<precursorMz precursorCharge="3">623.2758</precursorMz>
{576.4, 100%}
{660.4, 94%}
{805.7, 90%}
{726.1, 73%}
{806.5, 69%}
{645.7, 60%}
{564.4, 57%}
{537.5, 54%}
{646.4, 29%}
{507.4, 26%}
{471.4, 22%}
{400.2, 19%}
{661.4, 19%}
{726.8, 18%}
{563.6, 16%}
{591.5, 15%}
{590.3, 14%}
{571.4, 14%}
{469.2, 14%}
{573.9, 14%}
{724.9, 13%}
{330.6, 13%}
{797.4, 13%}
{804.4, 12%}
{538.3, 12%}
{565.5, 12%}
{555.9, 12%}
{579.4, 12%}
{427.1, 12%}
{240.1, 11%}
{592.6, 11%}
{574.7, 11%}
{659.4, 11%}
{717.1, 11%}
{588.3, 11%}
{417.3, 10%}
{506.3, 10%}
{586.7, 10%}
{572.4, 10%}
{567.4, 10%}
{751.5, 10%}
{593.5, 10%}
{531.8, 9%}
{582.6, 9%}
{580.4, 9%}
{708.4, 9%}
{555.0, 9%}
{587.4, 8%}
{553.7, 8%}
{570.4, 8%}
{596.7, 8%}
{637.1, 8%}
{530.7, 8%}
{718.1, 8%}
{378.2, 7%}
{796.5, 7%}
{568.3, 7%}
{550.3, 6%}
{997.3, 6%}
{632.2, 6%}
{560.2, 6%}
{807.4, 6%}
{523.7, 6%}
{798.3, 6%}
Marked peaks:
ion	m/z
y_4	506.3
y_6	660.4
y_7	796.5
y_9++	507.4
y_10++	564.4
y_11++	645.7
y_12++	726.1
y_13++	805.7
b_2-H2O	240.1
b_3-H2O	400.2
b_4-H2O	560.2
b_7-H2O	997.3
y_6 isotope	661.4
Best hit: EQC(+57.02)C(+57.02)YNC(+57.02)GK(+8.01)PGHLAR(+10.01) - 0.99
Elemental formula: C62[13C]12H116N20[15N]6O24S3 | Calculated mass: 1866.8043 Da | Error: +0.7 ppm | Bond coverage: 8 of 14 | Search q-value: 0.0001 | Protein match: CCHC-type zinc finger nucleic acid binding protein (CNBP, P62633) | Protein positions: 95-109 | Species: Homo sapiens | Stretches of unproven order: E1-Q2, C7-G8, P10-G11, H12-R15

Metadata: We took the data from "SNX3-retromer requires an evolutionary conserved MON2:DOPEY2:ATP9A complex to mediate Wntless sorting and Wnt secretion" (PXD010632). The sample derives from Homo sapiens. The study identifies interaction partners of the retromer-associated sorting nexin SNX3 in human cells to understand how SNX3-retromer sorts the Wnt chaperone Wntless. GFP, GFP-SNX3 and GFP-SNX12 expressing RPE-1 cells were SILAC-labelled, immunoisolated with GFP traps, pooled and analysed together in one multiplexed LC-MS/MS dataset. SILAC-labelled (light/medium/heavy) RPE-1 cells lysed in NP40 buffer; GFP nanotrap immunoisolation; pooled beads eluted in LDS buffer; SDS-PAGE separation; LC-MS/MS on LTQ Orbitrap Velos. Sample details: strain: RPE-1; material: cell lysate; extract: GFP nanotrap immunoprecipitation; silac channels: GFP (light), GFP-SNX3 (medium), GFP-SNX12 (heavy). Peptides were generated by digestion with trypsin. Instrument: LTQ Orbitrap Velos, CID. Expect fragment mass errors of up to 0.5 m/z.